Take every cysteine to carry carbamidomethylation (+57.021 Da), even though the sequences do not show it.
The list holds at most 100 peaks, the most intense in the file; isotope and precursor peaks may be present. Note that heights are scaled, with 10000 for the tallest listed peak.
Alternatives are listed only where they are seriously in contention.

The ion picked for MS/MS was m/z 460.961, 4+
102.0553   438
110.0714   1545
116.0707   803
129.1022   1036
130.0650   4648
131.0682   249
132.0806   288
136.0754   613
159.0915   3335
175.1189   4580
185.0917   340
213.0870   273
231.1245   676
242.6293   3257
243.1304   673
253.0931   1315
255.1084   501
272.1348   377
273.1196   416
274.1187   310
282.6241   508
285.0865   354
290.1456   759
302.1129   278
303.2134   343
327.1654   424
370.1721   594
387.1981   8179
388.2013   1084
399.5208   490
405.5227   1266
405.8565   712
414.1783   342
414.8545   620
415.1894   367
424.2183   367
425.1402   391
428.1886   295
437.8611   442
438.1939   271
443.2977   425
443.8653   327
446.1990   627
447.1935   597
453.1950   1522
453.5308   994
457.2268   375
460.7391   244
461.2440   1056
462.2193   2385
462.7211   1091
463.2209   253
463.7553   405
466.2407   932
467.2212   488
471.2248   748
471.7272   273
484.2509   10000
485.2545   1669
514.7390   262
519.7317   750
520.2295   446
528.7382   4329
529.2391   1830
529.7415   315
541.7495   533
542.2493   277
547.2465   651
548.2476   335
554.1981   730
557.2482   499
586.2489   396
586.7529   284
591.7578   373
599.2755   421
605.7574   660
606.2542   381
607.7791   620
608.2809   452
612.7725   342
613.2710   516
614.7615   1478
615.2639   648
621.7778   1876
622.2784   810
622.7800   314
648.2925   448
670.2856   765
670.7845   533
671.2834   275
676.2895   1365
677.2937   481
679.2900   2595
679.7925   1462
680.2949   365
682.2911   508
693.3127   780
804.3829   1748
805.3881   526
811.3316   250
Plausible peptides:
#1 DRSSTEKHDWDPPDR (0.99)
Molecular formula: C76H113N25O29; Monoisotopic mass: 1839.8136 Da; Share of listed intensity explained: 70%; Cleavages seen: 12 of 14; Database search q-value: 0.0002; Taxon: Homo sapiens; Neutral mass: 1839.815 Da; Order not shown by the fragments: D1-R2
Matched peaks:
| m/z | ion |
|---|---|
| 102.0553 | immonium E |
| 110.0714 | immonium H |
| 159.0915 | immonium W |
| 175.1189 | y1 |
| 185.0917 | int(DP-28) |
| 213.0870 | int(DP) |
| 242.6293 | y4(2+) |
| 243.1304 | y4(2+) isotope |
| 253.0931 | int(HD) |
| 255.1084 | b2-17 |
| 272.1348 | b2 |
| 273.1196 | y2-17 |
| 274.1187 | int(DW-28) |
| 290.1456 | y2 |
| 302.1129 | int(DW) |
| 370.1721 | y3-17 |
| 387.1981 | y3 |
| 388.2013 | y3 isotope |
| 414.8545 | b10(3+) |
| 415.1894 | b10(3+) isotope |
| 428.1886 | b4-18 |
| 446.1990 | b4 |
| 453.1950 | b11(3+) |
| 453.5308 | b11(3+) isotope |
| 466.2407 | y4-18 |
| 467.2212 | y4-17 |
| 471.2248 | b8(2+) |
| 471.7272 | b8(2+) isotope |
| 484.2509 | y4 |
| 485.2545 | y4 isotope |
| 519.7317 | b9-18(2+) |
| 520.2295 | b9-18(2+) isotope |
| 528.7382 | b9(2+) |
| 529.2391 | b9(2+) isotope |
| 529.7415 | b9(2+) 2nd isotope |
| 547.2465 | b5 |
| 548.2476 | b5 isotope |
| 554.1981 | int(HDWD) |
| 599.2755 | y5 |
| 612.7725 | b10-18(2+) |
| 613.2710 | b10-18(2+) isotope |
| 621.7778 | b10(2+) |
| 622.2784 | b10(2+) isotope |
| 622.7800 | b10(2+) 2nd isotope |
| 648.2925 | a6 |
| 670.2856 | b11-18(2+) |
| 670.7845 | b11-18(2+) isotope |
| 671.2834 | b11-18(2+) 2nd isotope |
| 676.2895 | b6 |
| 677.2937 | b6 isotope |
| 679.2900 | b11(2+) |
| 679.7925 | b11(2+) isotope |
| 680.2949 | b11(2+) 2nd isotope |
| 804.3829 | b7 |
| 805.3881 | b7 isotope |

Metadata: The biological material was derived from Homo sapiens. Sample conditions: material: right atrium biopsy; clinical group: mitral valve regurgitation; fraction: 7. The peptides result from digestion with trypsin. MS/MS on Q Exactive, fragmentation by HCD.